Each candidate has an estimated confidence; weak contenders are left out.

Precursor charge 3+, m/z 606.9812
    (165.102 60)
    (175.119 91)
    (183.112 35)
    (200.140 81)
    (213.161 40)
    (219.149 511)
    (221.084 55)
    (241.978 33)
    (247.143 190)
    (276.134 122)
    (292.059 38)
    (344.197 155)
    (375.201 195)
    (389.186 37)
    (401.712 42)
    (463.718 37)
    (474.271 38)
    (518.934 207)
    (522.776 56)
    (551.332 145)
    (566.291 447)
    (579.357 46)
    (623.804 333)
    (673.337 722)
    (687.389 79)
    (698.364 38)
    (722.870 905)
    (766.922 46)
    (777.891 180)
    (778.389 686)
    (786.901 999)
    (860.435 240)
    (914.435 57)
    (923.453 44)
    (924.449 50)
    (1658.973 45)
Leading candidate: VFQVVDSIEDEVQRR
Est. probability: 99%
Alternatives: nothing close
Matched intensity: 85%
Backbone bonds with an ion: 10 of 14
Protein: Phenylalanine--tRNA ligase alpha subunit (Farsa, G3HCX7)
Location: 125-139
Organism: Cricetulus griseus
Observed mass: 1817.922 Da
Ions assigned:
mz,ion
175.119,y(1)
687.389,y(5)
344.197,y(5)²⁺
401.712,y(6)²⁺
522.776,y(8)²⁺
566.291,y(9)²⁺
623.804,y(10)²⁺
673.337,y(11)²⁺
722.870,y(12)²⁺
786.901,y(13)²⁺
860.435,y(14)²⁺
247.143,b(2)
375.201,b(3)
474.271,b(4)
914.435,y(7)-NH3
777.891,y(13)-H2O²⁺
778.389,y(13)-NH3²⁺
219.149,a(2)
276.134,internal-FQ

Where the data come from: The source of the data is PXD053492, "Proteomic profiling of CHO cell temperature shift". This one is from Cricetulus griseus. Conditions of this sample: strain: CHO-K1 (monoclonal antibody producing); material: cells; medium: SFM-II; treatment: 37 °C (no shift). The enzyme used for digestion was trypsin. Instrument used: Orbitrap Eclipse. Fragmentation used: HCD.